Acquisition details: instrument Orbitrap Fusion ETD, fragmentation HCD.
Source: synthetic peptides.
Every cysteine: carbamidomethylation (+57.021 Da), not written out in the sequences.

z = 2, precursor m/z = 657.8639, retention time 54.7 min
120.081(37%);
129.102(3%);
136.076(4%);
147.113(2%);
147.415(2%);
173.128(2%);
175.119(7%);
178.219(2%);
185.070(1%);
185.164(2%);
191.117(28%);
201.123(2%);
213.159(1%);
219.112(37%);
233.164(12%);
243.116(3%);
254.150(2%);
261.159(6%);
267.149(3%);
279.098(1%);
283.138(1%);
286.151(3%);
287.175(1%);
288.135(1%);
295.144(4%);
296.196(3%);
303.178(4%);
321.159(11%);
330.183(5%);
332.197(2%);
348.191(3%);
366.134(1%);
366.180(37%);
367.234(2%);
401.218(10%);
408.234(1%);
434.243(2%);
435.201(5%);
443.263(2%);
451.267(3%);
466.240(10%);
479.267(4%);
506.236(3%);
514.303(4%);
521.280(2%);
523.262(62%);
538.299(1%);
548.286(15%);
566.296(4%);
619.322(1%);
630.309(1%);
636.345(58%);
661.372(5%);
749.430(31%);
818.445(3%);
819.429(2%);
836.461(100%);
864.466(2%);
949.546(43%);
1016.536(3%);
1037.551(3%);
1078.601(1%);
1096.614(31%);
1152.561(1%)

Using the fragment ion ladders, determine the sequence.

The precursor m/z of 657.8639 at charge 2+ translates to a neutral mass of 1313.713 Da.

y ladder, read from the C-terminal end, beginning with water plus a proton (19.018):
y1 175.119: +156.101 = R
y2 303.178: +128.059 = Q
y3 466.240: +163.062 = Y
y4 523.262: +57.022 = G
y5 636.345: +113.083 = L/I
y6 749.430: +113.085 = L/I
y7 836.461: +87.031 = S
y8 949.546: +113.085 = L/I
y9 1096.614: +147.068 = F
Taking the last y ion from MH+ leaves 218.11 = possibly A + F (order not shown)

b series, N-terminal residue first, counted from a proton (1.007):
b2 219.112: +218.105 = possibly A + F (order not shown)
b3 366.180: +147.068 = F
b4 479.267: +113.087 = L/I
b5 566.296: +87.029 = S

Combined: (218.105 Da)FLSLLGYQR. These steps give only the mass of each gap. Mass does not tell L from I, so L stands for either.

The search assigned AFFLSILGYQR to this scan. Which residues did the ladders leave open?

218.105 = AF (calculated 218.106)
Peptide mass: 1313.713 Da (calculated).

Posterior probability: 99%
Assignments:
836.461	y7
523.262	y4
636.345	y5
949.546	y8
219.112	b2
366.180	b3
120.081	F immonium
749.430	y6
1096.614	y9
191.117	a2
548.286	b5-H2O
233.164	int(FL-CO)
466.240	y3
175.119	y1
261.159	int(FL)
330.183	int(FLS-H2O)
661.372	b6-H2O
136.076	Y immonium
303.178	y2
479.267	b4
566.296	b5
295.144	int(FF)
348.191	int(FLS)
818.445	y7-H2O
267.149	int(FF-CO)
451.267	a4
286.151	y2-NH3
506.236	y4-NH3
819.429	y7-NH3
201.123	int(LS)
173.128	int(LS-CO)
408.234	int(FFL)
619.322	y5-NH3
1078.601	y9-H2O
538.299	a5